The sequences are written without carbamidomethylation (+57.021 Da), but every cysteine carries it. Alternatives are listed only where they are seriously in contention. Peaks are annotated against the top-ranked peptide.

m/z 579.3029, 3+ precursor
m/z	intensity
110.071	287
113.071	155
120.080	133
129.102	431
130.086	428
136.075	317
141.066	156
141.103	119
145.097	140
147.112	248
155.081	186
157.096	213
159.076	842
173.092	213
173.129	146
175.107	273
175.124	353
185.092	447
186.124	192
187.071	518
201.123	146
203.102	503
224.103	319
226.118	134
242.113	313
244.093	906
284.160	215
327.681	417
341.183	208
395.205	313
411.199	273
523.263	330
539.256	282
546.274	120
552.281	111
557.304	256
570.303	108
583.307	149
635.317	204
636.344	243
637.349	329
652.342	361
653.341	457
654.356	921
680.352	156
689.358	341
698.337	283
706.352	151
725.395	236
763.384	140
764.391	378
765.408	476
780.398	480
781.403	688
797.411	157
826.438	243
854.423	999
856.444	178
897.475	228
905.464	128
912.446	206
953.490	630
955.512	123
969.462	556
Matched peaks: 557.304 [y5]; 654.356 [y6 +P]; 327.681 [y6++]; 725.395 [y7 +A]; 826.438 [y8 +T]; 897.475 [y9 +A]; 689.358 [y14++]; 173.092 [b2 +AT]; 636.344 [y6-H2O]; 680.352 [y14-H2O++]; 155.081 [b2-H2O]; 242.113 [b3-H2O]; 341.183 [b4-H2O]; 145.097 [a2]; 284.160 [internal-SVP]; 552.281 [internal-PGPTQA]
Proposed peptide: ATSVPGPTQATAPPEVGR (high)
Modifications: none | Chemical formula: C74H122N22O26 | Bonds covered: 7 of 17 | Precursor neutral mass: 1734.887 Da | Stretches of unproven order: A1-T2, S3-V4, P5-Q9, P14-R18

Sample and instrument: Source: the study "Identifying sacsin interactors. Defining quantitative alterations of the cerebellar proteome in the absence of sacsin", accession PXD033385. The study covers Homo sapiens and Mus musculus. Sample conditions: strain: C57BL/6; material: cerebellum; genotype: wild type; extract: whole tissue lysate (8 M urea); method: Orbitrap Exploris 480. The protease here was trypsin. The spectra were recorded with HCD fragmentation.